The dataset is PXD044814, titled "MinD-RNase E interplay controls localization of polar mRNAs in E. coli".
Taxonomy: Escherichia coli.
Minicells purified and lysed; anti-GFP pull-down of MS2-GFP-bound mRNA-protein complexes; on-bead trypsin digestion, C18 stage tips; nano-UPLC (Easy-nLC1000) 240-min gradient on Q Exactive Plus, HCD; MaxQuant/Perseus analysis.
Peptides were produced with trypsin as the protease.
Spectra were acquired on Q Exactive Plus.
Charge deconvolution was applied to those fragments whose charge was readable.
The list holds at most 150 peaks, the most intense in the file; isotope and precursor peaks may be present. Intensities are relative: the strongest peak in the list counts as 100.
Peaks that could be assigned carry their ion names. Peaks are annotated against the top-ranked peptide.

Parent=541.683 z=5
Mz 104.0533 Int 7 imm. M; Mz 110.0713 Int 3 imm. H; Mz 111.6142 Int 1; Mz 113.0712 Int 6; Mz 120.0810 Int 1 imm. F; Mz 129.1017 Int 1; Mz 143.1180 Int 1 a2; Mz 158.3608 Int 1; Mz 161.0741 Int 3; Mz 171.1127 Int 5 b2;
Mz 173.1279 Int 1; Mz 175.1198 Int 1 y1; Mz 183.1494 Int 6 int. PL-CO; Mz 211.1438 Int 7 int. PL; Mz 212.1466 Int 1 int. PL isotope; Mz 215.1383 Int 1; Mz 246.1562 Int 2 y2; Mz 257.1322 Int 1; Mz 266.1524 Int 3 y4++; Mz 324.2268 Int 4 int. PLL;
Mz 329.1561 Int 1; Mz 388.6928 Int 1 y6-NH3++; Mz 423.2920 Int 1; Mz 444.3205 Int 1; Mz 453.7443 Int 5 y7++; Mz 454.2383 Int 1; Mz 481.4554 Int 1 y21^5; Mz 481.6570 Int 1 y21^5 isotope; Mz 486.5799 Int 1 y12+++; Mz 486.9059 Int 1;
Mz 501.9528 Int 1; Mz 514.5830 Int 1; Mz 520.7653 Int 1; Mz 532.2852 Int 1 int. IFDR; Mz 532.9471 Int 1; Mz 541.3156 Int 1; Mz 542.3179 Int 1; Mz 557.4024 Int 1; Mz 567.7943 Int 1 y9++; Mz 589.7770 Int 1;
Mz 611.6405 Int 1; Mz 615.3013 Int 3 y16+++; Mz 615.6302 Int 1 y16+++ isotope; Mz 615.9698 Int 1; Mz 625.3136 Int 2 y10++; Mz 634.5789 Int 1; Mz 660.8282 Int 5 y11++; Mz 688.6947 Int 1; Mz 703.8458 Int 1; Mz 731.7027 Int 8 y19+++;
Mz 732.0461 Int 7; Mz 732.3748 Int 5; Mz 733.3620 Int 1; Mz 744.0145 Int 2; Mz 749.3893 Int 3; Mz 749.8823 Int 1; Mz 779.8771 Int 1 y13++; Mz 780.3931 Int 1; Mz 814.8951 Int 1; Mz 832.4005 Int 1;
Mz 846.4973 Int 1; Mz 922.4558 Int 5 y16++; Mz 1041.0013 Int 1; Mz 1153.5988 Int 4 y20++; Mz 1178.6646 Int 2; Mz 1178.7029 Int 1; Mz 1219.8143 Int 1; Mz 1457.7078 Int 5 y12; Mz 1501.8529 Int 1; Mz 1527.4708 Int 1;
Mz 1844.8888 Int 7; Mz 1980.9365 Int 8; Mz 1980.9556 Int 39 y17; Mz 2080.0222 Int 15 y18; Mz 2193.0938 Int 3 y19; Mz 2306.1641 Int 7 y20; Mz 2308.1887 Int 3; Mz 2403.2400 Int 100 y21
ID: IGMPLLVHGEVTHADIDIFDREAR (99%)
Formula: C119H190N34O36S
Share of listed intensity explained: 77%
Bond coverage: 16 of 23
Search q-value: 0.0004
Protein's organism: Escherichia coli
Stretches of unproven order: I1-G2, G9-V11, I16-D17, I18-D20, R21-E22